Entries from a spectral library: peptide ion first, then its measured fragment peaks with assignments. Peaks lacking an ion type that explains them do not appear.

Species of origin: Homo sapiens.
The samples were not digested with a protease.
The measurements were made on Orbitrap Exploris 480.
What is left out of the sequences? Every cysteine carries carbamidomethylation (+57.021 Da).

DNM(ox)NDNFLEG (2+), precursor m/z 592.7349
<mz>102.055</mz><i>276</i> <Imm-E>
<mz>120.081</mz><i>540</i> <Imm-F>
<mz>187.072</mz><i>1000</i> <y2-H2O>
<mz>205.083</mz><i>201</i> <y2>
<mz>377.109</mz><i>50</i> <b3>
<mz>491.153</mz><i>54</i> <b4>
<mz>606.185</mz><i>58</i> <b5>
<mz>703.202</mz><i>122</i> <b6-NH3>
<mz>720.228</mz><i>228</i> <b6>
<mz>803.295</mz><i>68</i> <b7-CH4SO>
<mz>849.286</mz><i>56</i> <b7-H2O>
<mz>850.270</mz><i>323</i> <b7-NH3>
<mz>867.296</mz><i>577</i> <b7>
<mz>963.348</mz><i>76</i> <b8-NH3>
<mz>980.377</mz><i>62</i> <b8>
ID confidence: confident, 99%

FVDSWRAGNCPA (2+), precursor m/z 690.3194
<mz>120.081</mz><i>688</i> <Imm-F>
<mz>187.108</mz><i>1000</i> <y2>
<mz>219.150</mz><i>835</i> <a2>
<mz>247.145</mz><i>265</i> <b2>
<mz>347.141</mz><i>140</i> <y3>
<mz>745.339</mz><i>207</i> <y7>
<mz>791.387</mz><i>166</i> <b6>
<mz>931.427</mz><i>147</i> <y8>
<mz>1018.455</mz><i>246</i> <y9>
<mz>1033.482</mz><i>221</i> <b9>
<mz>1133.481</mz><i>962</i> <y10>
<mz>1165.518</mz><i>238</i> <a10>
<mz>1193.517</mz><i>501</i> <b10>
ID confidence: probable, 90%